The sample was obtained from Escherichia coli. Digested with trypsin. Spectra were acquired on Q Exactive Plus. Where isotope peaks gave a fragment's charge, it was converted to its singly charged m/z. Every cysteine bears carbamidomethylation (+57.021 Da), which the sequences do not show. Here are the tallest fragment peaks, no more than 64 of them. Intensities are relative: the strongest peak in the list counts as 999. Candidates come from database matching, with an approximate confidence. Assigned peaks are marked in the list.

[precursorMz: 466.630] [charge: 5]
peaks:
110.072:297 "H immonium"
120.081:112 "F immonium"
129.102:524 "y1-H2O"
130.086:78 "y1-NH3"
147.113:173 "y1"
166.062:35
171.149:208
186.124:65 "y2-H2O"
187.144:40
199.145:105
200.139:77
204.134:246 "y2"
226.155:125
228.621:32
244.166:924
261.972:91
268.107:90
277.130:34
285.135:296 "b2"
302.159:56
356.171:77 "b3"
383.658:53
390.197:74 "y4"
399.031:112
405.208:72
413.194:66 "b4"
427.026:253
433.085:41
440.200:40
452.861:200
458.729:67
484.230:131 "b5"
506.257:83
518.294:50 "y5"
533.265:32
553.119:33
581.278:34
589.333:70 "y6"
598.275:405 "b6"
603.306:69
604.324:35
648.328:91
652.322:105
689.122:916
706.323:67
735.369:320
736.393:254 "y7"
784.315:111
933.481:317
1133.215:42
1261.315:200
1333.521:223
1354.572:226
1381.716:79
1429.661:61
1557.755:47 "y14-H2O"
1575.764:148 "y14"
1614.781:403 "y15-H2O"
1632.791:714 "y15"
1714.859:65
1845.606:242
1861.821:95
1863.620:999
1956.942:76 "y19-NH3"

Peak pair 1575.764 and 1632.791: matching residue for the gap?
Peak-to-peak difference 57.027; matches glycine (G), residue mass 57.021.

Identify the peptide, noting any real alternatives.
{"FHAGANVGCGRDHTLFAKADGK": 0.99}

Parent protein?
Large ribosomal subunit protein bL27 (rpmA, P0A7M0), residues 45 to 66.

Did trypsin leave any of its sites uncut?
Yes: after R11 and K18 (2 in all).

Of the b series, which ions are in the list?
b2, b3, b4, b5 and b6.